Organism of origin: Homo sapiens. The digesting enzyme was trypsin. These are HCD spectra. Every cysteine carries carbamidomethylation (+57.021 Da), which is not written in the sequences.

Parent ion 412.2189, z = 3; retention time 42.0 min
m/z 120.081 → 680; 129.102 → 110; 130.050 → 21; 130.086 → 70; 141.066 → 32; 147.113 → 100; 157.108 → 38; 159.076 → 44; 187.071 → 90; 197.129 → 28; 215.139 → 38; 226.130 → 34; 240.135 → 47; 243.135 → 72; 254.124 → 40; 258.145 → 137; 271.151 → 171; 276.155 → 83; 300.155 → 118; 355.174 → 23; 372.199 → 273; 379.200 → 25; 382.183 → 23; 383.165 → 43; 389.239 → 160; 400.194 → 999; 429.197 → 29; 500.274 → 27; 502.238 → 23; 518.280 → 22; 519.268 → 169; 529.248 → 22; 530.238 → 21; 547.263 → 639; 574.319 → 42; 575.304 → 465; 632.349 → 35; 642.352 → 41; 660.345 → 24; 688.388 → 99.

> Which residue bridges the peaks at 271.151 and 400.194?
Gap of 129.043 observed, consistent with residue mass 129.043 for glutamate (E).

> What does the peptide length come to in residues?
Number of residues: 10.

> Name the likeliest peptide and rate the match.
1. RNEFLGELQ(+0.98)K, confident, 99%

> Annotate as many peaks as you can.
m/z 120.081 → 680 [immonium F]; 129.102 → 110 [y1-H2O]; 130.050 → 21 [unassigned]; 130.086 → 70 [y1-NH3]; 141.066 → 32 [unassigned]; 147.113 → 100 [y1]; 157.108 → 38 [unassigned]; 159.076 → 44 [int GE-CO]; 187.071 → 90 [int GE]; 197.129 → 28 [unassigned]; 215.139 → 38 [int EL-CO]; 226.130 → 34 [unassigned]; 240.135 → 47 [unassigned]; 243.135 → 72 [int EL]; 254.124 → 40 [b2-NH3]; 258.145 → 137 [y2-H2O]; 271.151 → 171 [b2]; 276.155 → 83 [y2]; 300.155 → 118 [int LGE]; 355.174 → 23 [unassigned]; 372.199 → 273 [a3]; 379.200 → 25 [unassigned]; 382.183 → 23 [b3-H2O]; 383.165 → 43 [b3-NH3]; 389.239 → 160 [y3]; 400.194 → 999 [b3]; 429.197 → 29 [int GELQ(+0.98)]; 500.274 → 27 [y4-H2O]; 502.238 → 23 [unassigned]; 518.280 → 22 [y4]; 519.268 → 169 [a4]; 529.248 → 22 [b4-H2O]; 530.238 → 21 [b4-NH3]; 547.263 → 639 [b4]; 574.319 → 42 [unassigned]; 575.304 → 465 [y5]; 632.349 → 35 [a5]; 642.352 → 41 [unassigned]; 660.345 → 24 [b5]; 688.388 → 99 [y6].

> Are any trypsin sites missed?
The missed-cleavage count is 1, with no cut after R1.

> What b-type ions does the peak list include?
b2, b3, b4 and b5.

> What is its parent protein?
Septin-6 (SEPTIN6, Q14141), residues 328 to 337; the same sequence is also encoded elsewhere (other genes: 1).

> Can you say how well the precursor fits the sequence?
Error in ppm: -0.4 (calculated m/z 412.2191).